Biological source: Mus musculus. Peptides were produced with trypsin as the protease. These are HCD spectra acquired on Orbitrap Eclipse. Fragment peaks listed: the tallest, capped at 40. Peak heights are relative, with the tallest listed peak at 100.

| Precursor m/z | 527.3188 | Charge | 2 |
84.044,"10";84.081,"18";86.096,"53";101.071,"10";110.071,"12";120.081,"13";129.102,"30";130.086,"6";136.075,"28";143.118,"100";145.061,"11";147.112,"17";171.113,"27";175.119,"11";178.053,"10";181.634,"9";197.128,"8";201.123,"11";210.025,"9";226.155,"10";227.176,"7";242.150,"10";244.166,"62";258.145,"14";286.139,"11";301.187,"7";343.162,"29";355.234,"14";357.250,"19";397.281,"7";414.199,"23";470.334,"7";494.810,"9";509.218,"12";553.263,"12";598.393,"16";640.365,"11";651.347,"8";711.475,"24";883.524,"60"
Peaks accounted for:
- 84.044: Q-17 immonium
- 84.081: K-17 immonium
- 86.096: L/I immonium
- 101.071: Q immonium
- 129.102: y1-18
- 130.086: y1-17
- 143.118: a2
- 147.112: y1
- 171.113: b2
- 226.155: y2-18
- 227.176: internal IL
- 242.150: internal LQ
- 244.166: y2
- 258.145: internal D[Carbamidomethyl]L-28
- 286.139: internal D[Carbamidomethyl]L
- 343.162: b3
- 355.234: internal LQI
- 357.250: y3
- 414.199: internal D[Carbamidomethyl]LQ
- 470.334: y4
- 598.393: y5
- 711.475: y6
- 883.524: y7
Proposed sequence: AVD[Carbamidomethyl]LQILPK (prob. 90%)
PTMs: carbamidomethylation on D3
Formula: C48H84N12O14
Monoisotopic mass: 1052.6230 Da
Error: +0.0 ppm
Backbone bonds with an ion: 7 of 8
Taxon: Mus musculus
Precursor neutral mass: 1052.623 Da
Stretches of unproven order: A1-V2